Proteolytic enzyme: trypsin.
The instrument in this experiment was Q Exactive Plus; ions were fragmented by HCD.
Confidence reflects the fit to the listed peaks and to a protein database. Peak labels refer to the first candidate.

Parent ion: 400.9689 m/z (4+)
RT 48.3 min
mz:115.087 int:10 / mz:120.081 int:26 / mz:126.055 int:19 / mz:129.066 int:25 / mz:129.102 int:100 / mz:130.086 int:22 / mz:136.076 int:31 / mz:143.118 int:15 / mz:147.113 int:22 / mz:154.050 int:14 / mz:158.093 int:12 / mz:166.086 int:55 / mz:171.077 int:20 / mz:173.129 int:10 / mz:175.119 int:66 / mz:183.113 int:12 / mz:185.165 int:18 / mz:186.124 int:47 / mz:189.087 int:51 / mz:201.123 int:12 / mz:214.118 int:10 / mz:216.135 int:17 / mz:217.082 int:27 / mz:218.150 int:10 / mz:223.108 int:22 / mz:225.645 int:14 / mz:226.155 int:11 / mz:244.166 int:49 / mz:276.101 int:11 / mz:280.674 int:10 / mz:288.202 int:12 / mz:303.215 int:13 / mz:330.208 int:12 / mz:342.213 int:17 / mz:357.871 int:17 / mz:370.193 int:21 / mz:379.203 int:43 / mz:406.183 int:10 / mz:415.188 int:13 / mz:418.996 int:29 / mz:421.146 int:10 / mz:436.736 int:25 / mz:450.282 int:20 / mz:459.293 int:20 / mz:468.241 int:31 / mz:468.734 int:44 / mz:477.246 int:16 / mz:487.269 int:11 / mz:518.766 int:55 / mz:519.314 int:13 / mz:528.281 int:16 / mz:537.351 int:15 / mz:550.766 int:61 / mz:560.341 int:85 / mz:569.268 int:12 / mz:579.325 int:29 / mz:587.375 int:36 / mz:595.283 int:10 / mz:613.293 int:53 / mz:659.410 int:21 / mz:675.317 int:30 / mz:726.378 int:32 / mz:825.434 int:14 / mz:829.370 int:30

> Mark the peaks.
147.113: y1, 244.166: y2, 459.293: y4, 560.341: y5, 280.674: y5++, 659.410: y6, 330.208: y6++, 217.082: b2, 829.370: b7, 415.188: b7++, 129.102: y1-H2O, 130.086: y1-NH3, 226.155: y2-H2O, 406.183: b7-H2O++, 189.087: a2

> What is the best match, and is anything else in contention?
SEERPTEIVTSKPK [99%]